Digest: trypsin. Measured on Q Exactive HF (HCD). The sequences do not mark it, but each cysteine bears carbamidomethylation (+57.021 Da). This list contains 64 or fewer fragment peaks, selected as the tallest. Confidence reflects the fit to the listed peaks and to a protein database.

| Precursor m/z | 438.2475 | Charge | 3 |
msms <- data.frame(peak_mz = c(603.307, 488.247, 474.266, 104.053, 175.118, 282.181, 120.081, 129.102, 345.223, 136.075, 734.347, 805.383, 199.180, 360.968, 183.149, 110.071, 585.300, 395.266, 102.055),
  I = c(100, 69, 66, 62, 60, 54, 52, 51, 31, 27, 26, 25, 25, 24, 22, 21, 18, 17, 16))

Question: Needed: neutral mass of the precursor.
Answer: Evaluating 3 × (m/z − 1.00728) gives 1311.721 Da.

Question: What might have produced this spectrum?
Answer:
- LIAPIAMEEGLR	0.99

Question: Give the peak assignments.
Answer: y5 = 603.307; y4 = 474.266; imm(M) = 104.053; y1 = 175.118; IAP internal = 282.181; y3 = 345.223; y6 = 734.347; y7 = 805.383; a2 = 199.180; y5-H2O = 585.300; b4 = 395.266; imm(E) = 102.055

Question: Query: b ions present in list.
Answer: b4.

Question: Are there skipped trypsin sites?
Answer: None present.

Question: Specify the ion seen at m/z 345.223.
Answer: At m/z 345.223 the ion is y3, which denotes the last 3 residues (GLR), charge 1+.